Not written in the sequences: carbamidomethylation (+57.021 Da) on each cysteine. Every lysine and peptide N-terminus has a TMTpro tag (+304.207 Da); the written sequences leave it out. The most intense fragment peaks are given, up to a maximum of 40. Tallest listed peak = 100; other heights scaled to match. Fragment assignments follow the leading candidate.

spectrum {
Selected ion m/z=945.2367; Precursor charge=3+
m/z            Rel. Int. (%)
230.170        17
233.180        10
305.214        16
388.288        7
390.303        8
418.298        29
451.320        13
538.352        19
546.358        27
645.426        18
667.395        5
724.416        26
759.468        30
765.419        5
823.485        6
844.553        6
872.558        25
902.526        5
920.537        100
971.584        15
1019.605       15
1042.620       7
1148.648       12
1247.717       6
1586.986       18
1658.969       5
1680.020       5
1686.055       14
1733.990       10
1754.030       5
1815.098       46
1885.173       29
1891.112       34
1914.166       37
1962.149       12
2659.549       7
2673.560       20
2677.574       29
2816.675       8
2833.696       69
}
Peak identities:
- tag ion, 305.21
- a1, 390.30
- b1, 418.30
- y1, 451.32
- y2, 538.35
- b2, 546.36
- b3, 645.43
- y3, 667.40
- y4, 724.42
- b4, 759.47
- y5, 823.49
- a5, 844.55
- b5, 872.56
- y6-H2O, 902.53
- y6, 920.54
- int PNKVEV, 971.58
- y7, 1019.61
- y8, 1148.65
- y9, 1247.72
- b9, 1586.99
- y10, 1680.02
- b10, 1686.06
- b11, 1815.10
- y12, 1891.11
- b12, 1914.17
- y13, 1962.15
- prec, 2833.70
Potential peptides: {"LQVNIAPNKVEVPVGESK": 0.99}
Modifications: only the fixed ones
Monoisotopic mass: 2832.6895 Da
Bond coverage: 16 of 17
From protein: Neural cell adhesion molecule 1 (NCAM1, A0A9F5MQT0)
Protein's organism: Python bivittatus
Neutral mass: 2832.688 Da
Peptide ends: one end was not made by the enzyme
Residues whose order the peaks leave open: P7-N8

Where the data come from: Derived from Python bivittatus. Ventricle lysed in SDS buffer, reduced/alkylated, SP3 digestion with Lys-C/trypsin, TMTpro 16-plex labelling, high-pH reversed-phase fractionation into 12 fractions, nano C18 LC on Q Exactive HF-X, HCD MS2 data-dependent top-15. The protease here was trypsin. MS/MS acquired on Q Exactive HF-X. Where isotope peaks gave a fragment's charge, it was converted to its singly charged m/z.